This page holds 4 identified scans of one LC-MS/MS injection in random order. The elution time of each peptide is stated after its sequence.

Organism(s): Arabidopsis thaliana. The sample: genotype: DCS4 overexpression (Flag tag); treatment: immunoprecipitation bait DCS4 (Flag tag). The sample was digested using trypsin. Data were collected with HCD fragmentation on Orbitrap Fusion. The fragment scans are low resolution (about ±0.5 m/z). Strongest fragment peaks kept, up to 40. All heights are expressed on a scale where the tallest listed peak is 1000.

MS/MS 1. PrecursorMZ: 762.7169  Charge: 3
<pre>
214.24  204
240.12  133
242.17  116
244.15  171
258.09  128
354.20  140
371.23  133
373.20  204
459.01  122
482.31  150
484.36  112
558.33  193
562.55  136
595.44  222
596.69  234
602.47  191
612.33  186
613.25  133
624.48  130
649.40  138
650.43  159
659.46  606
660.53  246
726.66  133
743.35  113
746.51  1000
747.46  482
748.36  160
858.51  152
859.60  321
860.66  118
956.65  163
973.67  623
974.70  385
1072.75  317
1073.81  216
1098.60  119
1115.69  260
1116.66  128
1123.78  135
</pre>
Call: QIEQLMDQEVVNLSGGELQR
P(correct): 99%
Peak assignments: 214.24 (a2), 242.17 (b2), 354.20 (b3-NH3), 371.23 (b3), 482.31 (b4-NH3), 595.44 (b5-NH3), 602.47 (y5), 612.33 (b5), 659.46 (y6), 660.53 (y6 13C), 743.35 (b6), 746.51 (y7), 747.46 (y7 13C), 858.51 (b7), 859.60 (y8), 860.66 (y8 13C), 956.65 (y9-NH3), 973.67 (y9), 974.70 (y9 13C), 1072.75 (y10), 1073.81 (y10 13C), 1098.60 (b9-NH3), 1115.69 (b9), 1116.66 (b9 13C)
RT: 64.1 min

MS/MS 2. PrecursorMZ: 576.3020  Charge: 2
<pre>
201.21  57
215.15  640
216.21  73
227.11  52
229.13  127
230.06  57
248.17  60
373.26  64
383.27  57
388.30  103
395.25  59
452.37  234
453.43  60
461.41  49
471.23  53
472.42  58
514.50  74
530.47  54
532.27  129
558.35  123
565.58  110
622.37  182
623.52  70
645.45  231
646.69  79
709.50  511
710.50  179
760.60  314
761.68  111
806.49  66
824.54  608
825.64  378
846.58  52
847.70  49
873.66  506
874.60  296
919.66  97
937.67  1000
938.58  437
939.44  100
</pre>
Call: TIIDSGIGM(+15.99)TK
P(correct): 99%
Peak assignments: 215.15 (b2), 248.17 (y2), 395.25 (y3), 452.37 (y4), 453.43 (y4 13C), 530.47 (b5), 565.58 (y5), 622.37 (y6), 623.52 (y6 13C), 709.50 (y7), 710.50 (y7 13C), 806.49 (y8-H2O), 824.54 (y8), 825.64 (y8 13C), 919.66 (y9-H2O), 937.67 (y9), 938.58 (y9 13C)
RT: 37.0 min

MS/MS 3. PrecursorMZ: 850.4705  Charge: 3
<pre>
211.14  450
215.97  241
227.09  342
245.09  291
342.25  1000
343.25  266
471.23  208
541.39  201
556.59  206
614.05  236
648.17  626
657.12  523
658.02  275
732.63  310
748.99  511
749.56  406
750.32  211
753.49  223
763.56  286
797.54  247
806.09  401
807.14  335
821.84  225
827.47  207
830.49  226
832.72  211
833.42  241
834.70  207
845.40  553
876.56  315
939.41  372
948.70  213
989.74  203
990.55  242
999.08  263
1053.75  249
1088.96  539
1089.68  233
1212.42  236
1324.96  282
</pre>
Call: KDFGSIDILVHSLANGPEVSKPLL
P(correct): 99%
Peak assignments: 245.09 (y2), 342.25 (y3), 648.17 (b12-H2O++ or b6), 657.12 (b12++), 748.99 (b14++), 763.56 (b7), 806.09 (b15++), 834.70 (b16++), 876.56 (b8), 939.41 (y9), 989.74 (b9), 1053.75 (y10), 1324.96 (y13)
RT: 70.1 min

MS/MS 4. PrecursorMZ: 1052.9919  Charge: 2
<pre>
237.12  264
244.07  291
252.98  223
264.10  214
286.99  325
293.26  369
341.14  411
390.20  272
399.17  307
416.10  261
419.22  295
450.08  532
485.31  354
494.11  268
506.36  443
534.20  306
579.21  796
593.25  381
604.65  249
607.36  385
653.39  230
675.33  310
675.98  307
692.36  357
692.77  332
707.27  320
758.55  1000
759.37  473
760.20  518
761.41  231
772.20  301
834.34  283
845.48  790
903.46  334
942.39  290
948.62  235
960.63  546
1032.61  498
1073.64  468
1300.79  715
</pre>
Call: DGNEYLINLIDSPGHVDFS
P(correct): 99%
Peak assignments: 252.98 (y2), 286.99 (b3), 399.17 (b4-NH3), 416.10 (b4), 579.21 (b5), 604.65 (y5), 675.33 (b6-NH3), 692.36 (b6), 758.55 (y7), 759.37 (y7 13C), 845.48 (y8), 942.39 (y9-H2O), 960.63 (y9), 1032.61 (b9), 1073.64 (y10), 1300.79 (y12)
RT: 73.9 min